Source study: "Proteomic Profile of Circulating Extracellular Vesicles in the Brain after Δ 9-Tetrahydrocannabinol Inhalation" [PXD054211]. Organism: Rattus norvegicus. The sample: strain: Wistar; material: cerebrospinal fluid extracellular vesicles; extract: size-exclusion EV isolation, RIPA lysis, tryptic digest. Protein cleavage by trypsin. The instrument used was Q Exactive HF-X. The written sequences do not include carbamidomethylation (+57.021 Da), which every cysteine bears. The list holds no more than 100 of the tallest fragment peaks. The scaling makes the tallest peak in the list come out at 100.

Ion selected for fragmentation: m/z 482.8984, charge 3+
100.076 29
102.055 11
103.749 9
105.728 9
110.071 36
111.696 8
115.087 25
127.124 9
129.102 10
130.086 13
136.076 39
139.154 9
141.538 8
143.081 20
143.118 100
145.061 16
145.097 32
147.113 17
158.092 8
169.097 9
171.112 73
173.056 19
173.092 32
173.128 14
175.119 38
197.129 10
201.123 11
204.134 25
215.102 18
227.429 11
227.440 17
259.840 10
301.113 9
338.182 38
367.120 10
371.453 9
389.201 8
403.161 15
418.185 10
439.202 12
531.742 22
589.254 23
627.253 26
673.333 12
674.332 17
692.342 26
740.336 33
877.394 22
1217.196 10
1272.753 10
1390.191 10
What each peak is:
ion	m/z
a2	143.118
b2	171.112
immonium Y	136.076
y2	338.182
y1	175.119
immonium H	110.071
y5	740.336
y4	627.253
y9²⁺	589.254
y6	877.394
y8²⁺	531.742
internal-DG	173.056
internal-VD	215.102
internal-DG-CO	145.061
internal-ICE	403.161
y6²⁺	439.202
immonium E	102.055
internal-DGQ	301.113
y1-NH3	158.092
Call: VAVDGQHICEYR
Match confidence: 99%
Also possible: none
PTMs: only the fixed ones
Formula: C61H95N19O20S
Calculated mass: 1445.6721 Da
Precursor error: +0.8 ppm
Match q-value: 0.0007
Species: Rattus norvegicus
Neutral mass: 1445.673 Da
Residues whose order the peaks leave open: V1-A2, G5-Q6, C9-E10